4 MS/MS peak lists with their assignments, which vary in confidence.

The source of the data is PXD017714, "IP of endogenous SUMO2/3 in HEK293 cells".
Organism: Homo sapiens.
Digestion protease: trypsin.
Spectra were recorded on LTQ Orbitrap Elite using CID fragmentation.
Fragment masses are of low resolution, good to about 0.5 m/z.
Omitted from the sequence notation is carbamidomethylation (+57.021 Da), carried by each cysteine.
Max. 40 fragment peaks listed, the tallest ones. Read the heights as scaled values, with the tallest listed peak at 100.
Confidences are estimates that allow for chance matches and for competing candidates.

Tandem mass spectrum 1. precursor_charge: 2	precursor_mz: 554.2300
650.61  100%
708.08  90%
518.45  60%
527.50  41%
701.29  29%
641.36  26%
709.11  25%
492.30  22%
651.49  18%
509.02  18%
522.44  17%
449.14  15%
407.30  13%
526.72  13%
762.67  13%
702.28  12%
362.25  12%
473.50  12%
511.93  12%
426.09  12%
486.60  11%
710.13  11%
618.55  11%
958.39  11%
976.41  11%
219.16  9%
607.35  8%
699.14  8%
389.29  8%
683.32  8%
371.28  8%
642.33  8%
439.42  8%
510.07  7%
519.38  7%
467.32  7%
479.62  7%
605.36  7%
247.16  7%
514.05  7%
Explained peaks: {"y4-H2O": 389.29, "y4": 407.30, "a4": 439.42, "b4-H2O": 449.14, "b4": 467.32, "y6": 641.36, "y6 M+1": 642.33, "b6-H2O": 683.32, "b6": 701.29, "b6 M+1": 702.28, "b9-H2O": 958.39, "b9": 976.41}
Peptide call: DSTYSM[Oxidation]SSTL, more likely than not
Observed mass: 1106.445 Da

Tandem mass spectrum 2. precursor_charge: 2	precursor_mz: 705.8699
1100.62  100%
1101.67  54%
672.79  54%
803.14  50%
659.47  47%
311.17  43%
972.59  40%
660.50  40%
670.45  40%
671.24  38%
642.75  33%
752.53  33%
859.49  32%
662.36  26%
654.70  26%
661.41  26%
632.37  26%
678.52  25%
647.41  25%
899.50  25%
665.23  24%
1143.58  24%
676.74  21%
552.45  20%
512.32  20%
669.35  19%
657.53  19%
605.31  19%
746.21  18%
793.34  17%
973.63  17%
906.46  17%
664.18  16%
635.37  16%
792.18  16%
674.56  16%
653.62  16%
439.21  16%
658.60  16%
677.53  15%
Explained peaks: {"y2": 311.17, "y3": 439.21, "b5": 512.32, "y5-H2O": 647.41, "b6": 659.47, "y6": 752.53, "b8": 859.49, "y7": 899.50, "b9": 972.59, "b9 M+1": 973.63, "b10": 1100.62, "b10 M+1": 1101.67, "y9": 1143.58}
Peptide call: APVPFFSLLQYE, almost certain
PTMs: none; Calculated mass: 1409.7231 Da; Source protein: Adenine phosphoribosyltransferase (APRT, P07741); Observed mass: 1409.725 Da; Order taken from the database: A1-V3, P4-F5, S7-L8, Y11-E12

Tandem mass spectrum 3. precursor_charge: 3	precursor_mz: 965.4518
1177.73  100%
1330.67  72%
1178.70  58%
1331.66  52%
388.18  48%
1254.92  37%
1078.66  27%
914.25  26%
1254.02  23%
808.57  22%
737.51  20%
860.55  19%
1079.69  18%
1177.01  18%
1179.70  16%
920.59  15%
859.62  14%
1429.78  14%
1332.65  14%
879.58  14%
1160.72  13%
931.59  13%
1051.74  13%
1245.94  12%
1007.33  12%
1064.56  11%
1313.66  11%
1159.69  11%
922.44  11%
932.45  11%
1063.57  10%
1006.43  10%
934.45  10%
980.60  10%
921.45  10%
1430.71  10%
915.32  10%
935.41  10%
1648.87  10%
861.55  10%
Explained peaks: {"y4": 388.18, "b16^2": 859.62, "b8": 860.55, "b8 M+1": 861.55, "b9": 931.59, "y9": 1006.43, "y10": 1063.57, "b10": 1078.66, "b10 M+1": 1079.69, "b11-H2O": 1159.69, "b11-NH3": 1160.72, "b11": 1177.73, "b11 M+1": 1178.70, "b23^2": 1254.02}
Peptide call: IGYNPDTVAFVPISGWNGDNM[Oxidation]LEPSAN, highly likely
PTMs: oxidation on M21; Calculated mass: 2893.3229 Da; Observed mass: 2893.334 Da; Order taken from the database: I1-V8, P12-W16, D19-E23, P24-N27

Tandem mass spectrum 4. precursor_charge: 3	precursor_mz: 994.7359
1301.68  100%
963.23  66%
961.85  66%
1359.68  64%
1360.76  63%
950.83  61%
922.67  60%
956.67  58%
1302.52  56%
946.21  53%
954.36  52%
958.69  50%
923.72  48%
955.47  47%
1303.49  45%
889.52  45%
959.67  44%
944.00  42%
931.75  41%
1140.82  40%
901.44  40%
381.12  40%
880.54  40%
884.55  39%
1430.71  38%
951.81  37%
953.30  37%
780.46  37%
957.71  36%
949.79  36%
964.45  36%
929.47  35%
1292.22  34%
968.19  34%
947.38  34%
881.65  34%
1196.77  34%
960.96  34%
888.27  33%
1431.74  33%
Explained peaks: {"y3": 381.12, "y17^2": 780.46, "y7": 889.52, "y21^2": 901.44, "b10": 953.30, "b26^2": 954.36, "y23^2": 958.69, "y28^2": 1140.82, "b32^2": 1301.68}
Peptide call: TDNAGDQHGGGGGGGGGAGAAGGGGGGEN[Deamidated]YDDPHK, less likely / TDN[Deamidated]AGDQHGGGGGGGGGAGAAGGGGGGENYDDPHK, less likely / TDNAGDQ[Deamidated]HGGGGGGGGGAGAAGGGGGGENYDDPHK, less likely / TDNAGDQHGGGGGGGGGAGAAGGGGGGENYDDPHK via the M+1 peak, less likely
Observed mass: 2981.186 Da